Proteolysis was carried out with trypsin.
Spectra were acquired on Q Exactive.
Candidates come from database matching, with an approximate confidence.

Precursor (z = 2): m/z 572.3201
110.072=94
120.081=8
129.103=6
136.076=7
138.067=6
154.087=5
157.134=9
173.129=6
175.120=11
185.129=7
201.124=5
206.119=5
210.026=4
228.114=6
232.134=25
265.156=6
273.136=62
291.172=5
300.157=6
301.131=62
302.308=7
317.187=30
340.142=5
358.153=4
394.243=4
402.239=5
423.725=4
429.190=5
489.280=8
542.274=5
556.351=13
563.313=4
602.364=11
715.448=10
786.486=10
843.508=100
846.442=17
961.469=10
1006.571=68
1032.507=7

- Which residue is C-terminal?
  R, arginine.

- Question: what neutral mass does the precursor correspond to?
  Evaluating 2 × (m/z − 1.00728) gives 1142.626 Da.

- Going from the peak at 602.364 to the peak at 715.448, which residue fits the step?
  Difference 113.084, in line with leucine or isoleucine (L/I) (residue mass 113.084).

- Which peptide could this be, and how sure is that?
  #1 HYGALISLNR | very strong, 99%

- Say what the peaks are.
  110.072 is immonium H, 136.076 is immonium Y, 157.134 is internal-AL-CO, 173.129 is internal-IS-CO, 175.120 is y1, 185.129 is internal-AL, 201.124 is internal-IS, 273.136 is a2, 301.131 is b2, 340.142 is b3-H2O, 358.153 is b3, 429.190 is b4, 489.280 is y4, 542.274 is b5, 563.313 is parent-H2O++, 602.364 is y5, 715.448 is y6, 786.486 is y7, 843.508 is y8, 1006.571 is y9

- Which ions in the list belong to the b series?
  b2, b3, b4 and b5.

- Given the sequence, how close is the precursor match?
  Calculation gives m/z 572.3171, hence an error of +5.2 ppm.

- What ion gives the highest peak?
  The m/z 843.508 peak is y8, meaning the last 8 residues (GALISLNR), charge 1+.